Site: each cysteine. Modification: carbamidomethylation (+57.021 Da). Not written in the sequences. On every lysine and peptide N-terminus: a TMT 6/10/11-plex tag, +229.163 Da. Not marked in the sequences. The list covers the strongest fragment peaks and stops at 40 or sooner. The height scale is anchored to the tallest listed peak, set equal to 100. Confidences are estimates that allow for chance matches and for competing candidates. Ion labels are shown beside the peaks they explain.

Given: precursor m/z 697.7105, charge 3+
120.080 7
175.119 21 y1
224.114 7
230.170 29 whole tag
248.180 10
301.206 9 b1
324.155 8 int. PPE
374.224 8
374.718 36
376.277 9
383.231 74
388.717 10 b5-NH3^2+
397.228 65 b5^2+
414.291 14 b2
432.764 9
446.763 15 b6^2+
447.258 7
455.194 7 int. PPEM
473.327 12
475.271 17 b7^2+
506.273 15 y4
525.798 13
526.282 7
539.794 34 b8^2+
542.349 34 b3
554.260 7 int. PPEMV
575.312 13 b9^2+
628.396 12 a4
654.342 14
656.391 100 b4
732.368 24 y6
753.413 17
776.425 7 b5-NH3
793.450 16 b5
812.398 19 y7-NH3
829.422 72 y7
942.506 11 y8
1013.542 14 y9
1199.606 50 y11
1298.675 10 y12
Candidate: ALQNHVGEALPPEMVTR
Estimated confidence: 0.99
Precursor error: -2.3 ppm
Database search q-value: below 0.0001
Protein match: MTOR-associated protein MEAK7 (MEAK7, Q6P9B6)
Location: 49-65
Taxon: Homo sapiens
Stretches of unproven order: P12-E13, M14-T16

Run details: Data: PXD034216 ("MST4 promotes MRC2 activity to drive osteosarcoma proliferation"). Derived from Homo sapiens. Experimental condition: strain: SaOS-2; material: osteosarcoma cells; tmt mix: MST4 overexpression and empty vector control, three replicates each. The enzyme used for digestion was trypsin. Peptides were fragmented with HCD and the spectra were recorded on Orbitrap Fusion.